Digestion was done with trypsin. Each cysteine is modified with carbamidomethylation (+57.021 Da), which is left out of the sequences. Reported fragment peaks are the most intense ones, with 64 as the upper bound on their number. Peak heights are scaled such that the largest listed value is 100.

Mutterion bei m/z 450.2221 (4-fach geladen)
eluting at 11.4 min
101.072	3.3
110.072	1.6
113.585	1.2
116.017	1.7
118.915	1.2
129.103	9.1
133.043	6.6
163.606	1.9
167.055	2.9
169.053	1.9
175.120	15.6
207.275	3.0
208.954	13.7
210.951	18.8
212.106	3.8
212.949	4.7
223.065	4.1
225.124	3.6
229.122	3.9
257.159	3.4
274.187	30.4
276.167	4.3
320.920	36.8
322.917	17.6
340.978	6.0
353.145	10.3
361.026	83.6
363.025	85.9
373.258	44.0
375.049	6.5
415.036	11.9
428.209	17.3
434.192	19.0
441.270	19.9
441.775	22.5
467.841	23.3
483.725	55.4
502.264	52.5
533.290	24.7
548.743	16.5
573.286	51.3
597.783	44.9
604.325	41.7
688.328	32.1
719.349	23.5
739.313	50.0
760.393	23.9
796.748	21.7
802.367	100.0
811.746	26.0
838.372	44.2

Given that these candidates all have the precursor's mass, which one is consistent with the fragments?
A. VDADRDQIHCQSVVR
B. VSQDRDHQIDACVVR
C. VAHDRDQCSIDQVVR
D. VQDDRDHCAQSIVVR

(B)
Match counts for b and y ions: 3 for A, 9 for B, 5 for C and 3 for D.

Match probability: 0.99
Identified fragments: y1 (175.120), y2 (274.187), y3 (373.258), y4 (533.290), y5 (604.325), y6 (719.349), b7 (838.372), b8^2 (483.725), b10^2 (597.783), y2-NH3 (257.159), imm(Q) (101.072), imm(H) (110.072), imm(C(cam)) (133.043)